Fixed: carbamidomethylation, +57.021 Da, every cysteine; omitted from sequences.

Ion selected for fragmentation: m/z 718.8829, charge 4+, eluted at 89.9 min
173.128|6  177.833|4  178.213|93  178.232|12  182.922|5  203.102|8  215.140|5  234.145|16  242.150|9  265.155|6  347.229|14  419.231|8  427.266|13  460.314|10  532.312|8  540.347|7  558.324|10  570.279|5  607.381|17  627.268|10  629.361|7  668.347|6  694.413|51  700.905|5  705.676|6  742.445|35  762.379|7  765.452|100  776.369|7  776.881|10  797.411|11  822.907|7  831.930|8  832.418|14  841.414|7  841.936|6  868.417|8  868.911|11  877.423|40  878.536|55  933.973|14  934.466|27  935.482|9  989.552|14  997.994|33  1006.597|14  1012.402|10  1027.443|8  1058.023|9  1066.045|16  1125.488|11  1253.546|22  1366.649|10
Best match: TTLK[GG]ALPEGACHLSCLQIASFLLSK (99%)
Modified residues: a diglycine remnant of ubiquitin on K4 | Calculated monoisotopic mass: 2871.4987 Da | Cleavages seen: 14 of 24 | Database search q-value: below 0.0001 | Organism: Homo sapiens | Neutral mass: 2871.502 Da | Order not shown by the fragments: L3-K4, P7-S14, S24-K25
Fragment matches:
  765.45 y(7)+
  878.54 y(8)+
  694.41 y(6)+
  877.42 b(15)++
  742.45 b(6)+
  997.99 b(17)++
  607.38 y(5)+
  1066.05 y(19)++
  234.15 y(2)+
  347.23 y(3)+
  1006.60 y(9)+
  933.97 b(16)++
  427.27 internal LK[GG]A
  797.41 b(14)++
  868.91 b(15)-NH3++
  460.31 y(4)+
  558.32 b(4)+
  242.15 internal LQ
  868.42 b(15)-H2O++
  203.10 b(2)+
  419.23 internal IASF
  629.36 b(5)+
  540.35 internal LK[GG]AL
  215.14 internal TL

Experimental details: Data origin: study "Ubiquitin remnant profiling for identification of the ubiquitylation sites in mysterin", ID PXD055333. The sample analysed here came from Homo sapiens. Recorded for this sample: strain: HEK293T; material: cells; genotype: mysterin RZ finger mutant (H4509A) overexpression; extract: K-ε-GG ubiquitin remnant peptide enrichment. The digesting enzyme was trypsin. MS2 spectra: HCD, acquired on Orbitrap Fusion Lumos.